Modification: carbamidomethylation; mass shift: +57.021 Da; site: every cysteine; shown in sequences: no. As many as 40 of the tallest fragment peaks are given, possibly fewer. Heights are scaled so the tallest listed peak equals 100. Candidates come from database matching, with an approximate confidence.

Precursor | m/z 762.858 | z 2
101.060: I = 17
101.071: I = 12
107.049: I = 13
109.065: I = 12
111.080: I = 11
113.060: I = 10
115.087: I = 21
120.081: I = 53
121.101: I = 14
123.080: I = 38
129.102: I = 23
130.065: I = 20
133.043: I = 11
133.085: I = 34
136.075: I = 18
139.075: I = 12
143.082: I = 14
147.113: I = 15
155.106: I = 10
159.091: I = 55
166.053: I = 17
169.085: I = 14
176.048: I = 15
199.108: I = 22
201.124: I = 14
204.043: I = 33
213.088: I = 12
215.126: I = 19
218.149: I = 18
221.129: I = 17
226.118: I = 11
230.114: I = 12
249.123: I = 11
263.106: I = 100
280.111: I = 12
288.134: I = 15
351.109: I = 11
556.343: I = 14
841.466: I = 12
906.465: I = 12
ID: [Carbamyl]-CFEGFGIDGPAIAK (confidence 0.40)
Precursor neutral mass: 1523.701 Da
Annotated peaks:
101.060: I = 17 <?>
101.071: I = 12 <?>
107.049: I = 13 <?>
109.065: I = 12 <?>
111.080: I = 11 <?>
113.060: I = 10 <?>
115.087: I = 21 <?>
120.081: I = 53 <imm. F>
121.101: I = 14 <?>
123.080: I = 38 <?>
129.102: I = 23 <y1-H2O>
130.065: I = 20 <?>
133.043: I = 11 <imm. C(cam)>
133.085: I = 34 <?>
136.075: I = 18 <?>
139.075: I = 12 <?>
143.082: I = 14 <?>
147.113: I = 15 <y1>
155.106: I = 10 <?>
159.091: I = 55 <?>
166.053: I = 17 <?>
169.085: I = 14 <?>
176.048: I = 15 <a1>
199.108: I = 22 <?>
201.124: I = 14 <y2-NH3>
204.043: I = 33 <b1>
213.088: I = 12 <?>
215.126: I = 19 <?>
218.149: I = 18 <y2>
221.129: I = 17 <?>
226.118: I = 11 <internal-GPA>
230.114: I = 12 <?>
249.123: I = 11 <?>
263.106: I = 100 <?>
280.111: I = 12 <?>
288.134: I = 15 <?>
351.109: I = 11 <b2>
556.343: I = 14 <y6>
841.466: I = 12 <y9>
906.465: I = 12 <?>

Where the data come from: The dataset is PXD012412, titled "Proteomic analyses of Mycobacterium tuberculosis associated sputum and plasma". Organisms in this study: Mycobacterium tuberculosis and Homo sapiens. The sample: material: blood plasma; extract: FASP tryptic digest. The protease used was trypsin. Mass spectrometer: Q Exactive. Fragmentation method: HCD.